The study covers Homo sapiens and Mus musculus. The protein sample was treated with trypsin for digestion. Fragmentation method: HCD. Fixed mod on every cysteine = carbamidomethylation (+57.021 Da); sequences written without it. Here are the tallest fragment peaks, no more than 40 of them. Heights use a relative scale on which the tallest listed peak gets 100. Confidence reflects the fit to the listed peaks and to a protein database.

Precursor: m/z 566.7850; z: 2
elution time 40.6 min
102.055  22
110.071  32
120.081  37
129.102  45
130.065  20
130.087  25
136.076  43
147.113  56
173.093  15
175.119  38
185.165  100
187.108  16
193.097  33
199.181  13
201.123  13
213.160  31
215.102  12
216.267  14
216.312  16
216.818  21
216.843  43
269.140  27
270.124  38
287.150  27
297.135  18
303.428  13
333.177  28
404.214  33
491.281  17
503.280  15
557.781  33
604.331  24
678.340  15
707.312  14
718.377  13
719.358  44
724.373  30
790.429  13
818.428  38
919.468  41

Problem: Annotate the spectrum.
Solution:
ion	m/z
y1	147.113
y3	333.177
y4	404.214
y5	503.280
y6	604.331
y7	719.358
y8	818.428
y1-H2O	129.102
y1-NH3	130.087
b2-H2O	297.135
a2	287.150
parent-H2O++	557.781
immonium E	102.055

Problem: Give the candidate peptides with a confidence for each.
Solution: QWVN(+0.98)TVAGEK
Estimated probability: 0.99

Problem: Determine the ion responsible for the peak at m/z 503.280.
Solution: The ion y5 gives the peak at m/z 503.280; it corresponds to the last 5 residues (VAGEK), charge 1+.

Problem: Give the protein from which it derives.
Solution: Haptoglobin (Hp, Q61646, Mus musculus), residues 73 to 82.

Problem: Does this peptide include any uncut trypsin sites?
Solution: None were missed.

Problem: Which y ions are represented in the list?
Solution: y1, y3, y4, y5, y6, y7 and y8.